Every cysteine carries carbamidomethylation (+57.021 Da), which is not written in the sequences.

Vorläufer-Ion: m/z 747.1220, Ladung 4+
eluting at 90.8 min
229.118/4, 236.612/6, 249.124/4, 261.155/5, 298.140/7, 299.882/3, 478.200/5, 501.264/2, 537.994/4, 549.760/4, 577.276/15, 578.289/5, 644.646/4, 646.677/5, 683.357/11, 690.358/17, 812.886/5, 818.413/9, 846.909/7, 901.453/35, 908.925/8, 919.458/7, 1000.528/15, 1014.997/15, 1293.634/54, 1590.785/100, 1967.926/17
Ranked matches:
1) HGGPEVLQTVEFTPAEPAEHEIQVENK (confidence 90%)
Mods: none | Molecular formula: C131H201N35O45 | Neutral mass: 2984.459 Da | Order not shown by the fragments: H1-E5, E11-T13, P14-E16, P17-E25, N26-K27
Peaks accounted for: 261.155 is y2, 1293.634 is y11, 1590.785 is y14, 1967.926 is y17, 478.200 is b5, 577.276 is b6, 690.358 is b7, 818.413 is b8, 919.458 is b9, 846.909 is b16++, 901.453 is b9-H2O, 1000.528 is b10-H2O, 501.264 is b10-NH3++, 229.118 is int. EV, 249.124 is int. FT, 298.140 is int. PAE

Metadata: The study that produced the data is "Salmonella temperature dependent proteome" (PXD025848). Biological source: Salmonella enterica subsp. enterica serovar Typhimurium str. 14028S. The sample: strain: 14028s (NCTC 12023); genotype: wild type; material: whole cell lysate; treatment: growth temperature 20 °C; medium: LB medium. The digesting enzyme was trypsin. The measurements were made on Q Exactive.